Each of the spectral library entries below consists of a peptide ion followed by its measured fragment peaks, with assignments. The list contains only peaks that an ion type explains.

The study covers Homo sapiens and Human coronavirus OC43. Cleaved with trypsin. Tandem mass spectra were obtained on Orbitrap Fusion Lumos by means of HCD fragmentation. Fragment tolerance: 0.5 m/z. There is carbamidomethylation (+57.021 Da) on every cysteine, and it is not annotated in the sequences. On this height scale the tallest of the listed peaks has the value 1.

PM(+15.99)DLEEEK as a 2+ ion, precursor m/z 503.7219
[129.08, 1.00] y1-H2O
[147.12, 0.95] y1
[276.26, 0.62] y2
[473.37, 0.22] b4
[602.18, 0.33] b5
[647.47, 0.24] y5
[762.40, 0.27] y6
[909.40, 0.35] y7
Assignment confidence: confident

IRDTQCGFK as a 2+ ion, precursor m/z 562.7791
[120.15, 0.68] F immonium
[129.14, 0.57] y1-H2O
[147.17, 0.62] y1
[253.21, 0.19] b2-NH3
[270.28, 0.12] b2
[276.24, 0.08] y2-H2O
[294.23, 0.36] y2
[351.27, 0.22] y3
[370.80, 0.21] y6++
[385.33, 0.24] b3
[416.46, 0.16] b7++
[486.26, 0.09] b4
[511.26, 0.25] y4
[554.26, 0.70] precursor-H2O++
[586.37, 0.09] a5
[614.36, 0.30] b5
[740.49, 0.24] y6
[774.30, 0.20] b6
[803.46, 0.16] a7
[831.48, 1.00] b7
[832.62, 0.13] b7 isotope
[855.55, 0.33] y7
Assignment confidence: confident

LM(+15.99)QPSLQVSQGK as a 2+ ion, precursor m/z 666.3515
[129.25, 0.04] y1-H2O
[147.07, 0.04] y1
[187.19, 0.06] y2-NH3
[204.24, 0.06] y2
[261.12, 0.25] b2
[332.21, 0.06] y3
[389.25, 0.10] b3
[419.25, 0.13] y4
[518.40, 0.11] y5
[527.36, 0.26] y10-H2O++
[629.34, 0.09] y6-NH3
[646.49, 0.08] y6
[846.71, 0.07] y8
[925.56, 0.06] y9-H2O
[943.83, 1.00] y9
[1071.46, 0.14] y10
[1072.47, 0.05] y10 isotope
Assignment confidence: confident